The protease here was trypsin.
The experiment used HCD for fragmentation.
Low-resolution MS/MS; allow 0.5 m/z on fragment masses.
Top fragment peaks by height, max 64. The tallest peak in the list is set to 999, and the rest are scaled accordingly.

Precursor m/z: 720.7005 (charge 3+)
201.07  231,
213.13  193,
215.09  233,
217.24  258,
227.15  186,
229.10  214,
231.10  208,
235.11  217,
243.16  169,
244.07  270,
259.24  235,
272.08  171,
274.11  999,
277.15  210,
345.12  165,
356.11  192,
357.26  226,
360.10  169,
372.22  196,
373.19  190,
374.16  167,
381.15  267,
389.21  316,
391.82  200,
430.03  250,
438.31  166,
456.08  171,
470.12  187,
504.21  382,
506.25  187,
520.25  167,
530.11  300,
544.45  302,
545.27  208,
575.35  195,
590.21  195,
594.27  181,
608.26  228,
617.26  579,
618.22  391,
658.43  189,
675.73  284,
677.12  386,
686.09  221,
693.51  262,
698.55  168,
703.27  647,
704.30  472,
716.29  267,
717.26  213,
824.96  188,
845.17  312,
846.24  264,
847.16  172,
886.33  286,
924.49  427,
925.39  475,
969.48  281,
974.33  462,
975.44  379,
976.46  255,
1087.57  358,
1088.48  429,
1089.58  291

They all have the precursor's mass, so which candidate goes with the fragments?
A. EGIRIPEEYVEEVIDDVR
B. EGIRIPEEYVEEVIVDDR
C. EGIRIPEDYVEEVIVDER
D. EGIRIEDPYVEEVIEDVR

A, which is EGIRIPEEYVEEVIDDVR. Matching b and y ions: 15 for A, 12 for B, 7 for C and 11 for D.

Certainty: near certain
Fragment matches:
272.08 → a_3
274.11 → y_2
372.22 → y_3-NH3
389.21 → y_3
456.08 → b_4
504.21 → y_4
544.45 → b_9 2+
594.27 → b_10 2+
617.26 → y_5
658.43 → b_11 2+
716.29 → y_6
845.17 → y_7
886.33 → b_15 2+
924.49 → b_8
974.33 → y_8
1087.57 → b_9